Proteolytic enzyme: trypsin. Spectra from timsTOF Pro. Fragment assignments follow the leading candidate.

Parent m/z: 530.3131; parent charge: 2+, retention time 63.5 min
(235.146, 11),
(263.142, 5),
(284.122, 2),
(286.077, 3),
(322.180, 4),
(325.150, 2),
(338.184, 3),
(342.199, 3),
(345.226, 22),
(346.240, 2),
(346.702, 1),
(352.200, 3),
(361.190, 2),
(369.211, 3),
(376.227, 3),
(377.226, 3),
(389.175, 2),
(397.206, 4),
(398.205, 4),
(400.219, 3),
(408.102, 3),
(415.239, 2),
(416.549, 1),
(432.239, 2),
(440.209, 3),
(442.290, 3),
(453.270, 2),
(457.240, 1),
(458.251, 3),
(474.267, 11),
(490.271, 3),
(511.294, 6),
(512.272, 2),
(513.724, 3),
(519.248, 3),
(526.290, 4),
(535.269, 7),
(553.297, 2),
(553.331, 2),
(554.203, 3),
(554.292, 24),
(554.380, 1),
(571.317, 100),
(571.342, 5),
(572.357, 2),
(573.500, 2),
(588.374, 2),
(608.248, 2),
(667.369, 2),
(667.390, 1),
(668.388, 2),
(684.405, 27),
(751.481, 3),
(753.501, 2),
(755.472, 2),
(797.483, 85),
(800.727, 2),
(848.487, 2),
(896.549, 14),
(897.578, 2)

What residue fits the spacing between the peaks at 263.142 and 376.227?
Observed difference: 113.085. Matching residue: leucine or isoleucine (L/I). Residue mass: 113.084.

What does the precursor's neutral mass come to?
1058.612 Da, i.e. (m/z − 1.00728) × 2.

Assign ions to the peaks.
y5 = 571.317, y7 = 797.483, y6 = 684.405, y5-NH3 = 554.292, y3 = 345.226, y8 = 896.549, y4 = 474.267, a2 = 235.146, b2 = 263.142, int IPEG = 397.206, b3 = 376.227, int PEG = 284.122, int LIPE = 453.270, y6-NH3 = 667.369, y4-NH3 = 457.240

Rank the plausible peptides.
- YVLIPEGLR, 0.99

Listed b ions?
b2 and b3.

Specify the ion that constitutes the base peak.
The peak at m/z 571.317 is the ion y5, which here means the last 5 residues (PEGLR), charge 1+.

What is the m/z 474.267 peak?
m/z 474.267, ion y4, the last 4 residues (EGLR), charge 1+.